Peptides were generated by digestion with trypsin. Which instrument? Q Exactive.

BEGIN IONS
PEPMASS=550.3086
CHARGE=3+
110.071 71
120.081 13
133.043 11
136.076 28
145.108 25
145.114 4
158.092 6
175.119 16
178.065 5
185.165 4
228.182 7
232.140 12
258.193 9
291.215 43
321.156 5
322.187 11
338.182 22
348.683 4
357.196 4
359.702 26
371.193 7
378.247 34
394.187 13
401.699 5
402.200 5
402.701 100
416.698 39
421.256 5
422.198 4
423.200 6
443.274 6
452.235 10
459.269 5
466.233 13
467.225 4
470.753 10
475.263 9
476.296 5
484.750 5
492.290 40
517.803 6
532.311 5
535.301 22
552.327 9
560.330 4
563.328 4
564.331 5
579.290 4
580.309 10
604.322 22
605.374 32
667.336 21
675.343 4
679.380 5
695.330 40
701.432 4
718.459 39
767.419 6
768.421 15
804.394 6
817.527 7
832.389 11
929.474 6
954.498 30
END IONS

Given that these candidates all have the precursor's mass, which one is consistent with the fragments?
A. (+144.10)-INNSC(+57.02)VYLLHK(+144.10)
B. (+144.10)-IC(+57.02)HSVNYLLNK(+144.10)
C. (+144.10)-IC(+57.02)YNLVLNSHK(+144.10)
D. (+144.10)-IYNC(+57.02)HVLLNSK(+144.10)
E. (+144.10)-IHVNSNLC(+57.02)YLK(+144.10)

The answer is (+144.10)-IYNC(+57.02)HVLLNSK(+144.10), option D. The b and y ion matches total 2 for A, 3 for B, 4 for C, 13 for D and 2 for E.

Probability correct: 99%
Peak annotations: 110.071 (imm(H)), 133.043 (imm(C(cam))), 136.076 (imm(Y)), 145.108 (intact tag), 258.193 (b1), 291.215 (y1), 378.247 (y2), 416.698 (b5^2), 421.256 (b2), 466.233 (b6^2), 475.263 (y3-NH3), 492.290 (y3), 535.301 (b3), 605.374 (y4), 667.336 (a4), 695.330 (b4), 701.432 (y5-NH3), 718.459 (y5), 804.394 (a5), 817.527 (y6), 832.389 (b5)